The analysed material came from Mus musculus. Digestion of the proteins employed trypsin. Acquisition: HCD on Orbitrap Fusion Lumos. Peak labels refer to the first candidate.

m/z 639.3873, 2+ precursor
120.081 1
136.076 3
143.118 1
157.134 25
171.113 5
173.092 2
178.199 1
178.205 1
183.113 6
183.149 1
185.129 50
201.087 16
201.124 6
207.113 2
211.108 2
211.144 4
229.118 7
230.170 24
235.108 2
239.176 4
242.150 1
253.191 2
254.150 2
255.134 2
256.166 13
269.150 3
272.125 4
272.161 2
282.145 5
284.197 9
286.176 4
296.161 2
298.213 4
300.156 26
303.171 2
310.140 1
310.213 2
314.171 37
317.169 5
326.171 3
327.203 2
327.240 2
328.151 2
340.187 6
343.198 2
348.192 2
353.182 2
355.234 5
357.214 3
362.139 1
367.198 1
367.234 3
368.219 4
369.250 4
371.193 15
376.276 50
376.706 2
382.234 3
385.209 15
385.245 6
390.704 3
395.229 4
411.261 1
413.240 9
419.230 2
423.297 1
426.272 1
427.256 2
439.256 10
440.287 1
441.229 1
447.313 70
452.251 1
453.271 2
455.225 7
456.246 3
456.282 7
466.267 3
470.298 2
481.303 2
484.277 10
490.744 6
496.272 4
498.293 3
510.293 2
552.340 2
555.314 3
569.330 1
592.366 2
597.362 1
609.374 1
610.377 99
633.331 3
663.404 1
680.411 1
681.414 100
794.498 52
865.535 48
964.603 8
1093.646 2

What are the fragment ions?
376.276: y1; 447.313: y2; 610.377: y3; 681.414: y4; 794.498: y5; 865.535: y6; 964.603: y7; 1093.646: y8; 185.129: b2; 314.171: b3; 413.240: b4; 484.277: b5; 597.362: b6; 592.366: y3-H2O; 663.404: y4-H2O; 296.161: b3-H2O; 395.229: b4-H2O; 466.267: b5-H2O; 157.134: a2; 286.176: a3; 385.245: a4; 456.282: a5; 143.118: int. VA-CO; 171.113: int. VA; 173.092: int. AE-CO; 201.087: int. AE; 201.124: int. EV-CO; 207.113: int. AY-CO; 211.108: int. EV-H2O; 229.118: int. EV; 235.108: int. AY; 256.166: int. ALA; 282.145: int. AEV-H2O; 284.197: int. VAL; 300.156: int. AEV; 348.192: int. LAY; 355.234: int. VALA; 371.193: int. AEVA; 419.230: int. ALAY; 136.076: imm. Y; 230.170: tag ion

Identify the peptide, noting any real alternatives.
LAEVALAYAK(tmt)
Match confidence: 0.99

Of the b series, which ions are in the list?
b2, b3, b4, b5 and b6.

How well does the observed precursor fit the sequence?
The computed m/z is 639.3870; the error is therefore +0.5 ppm.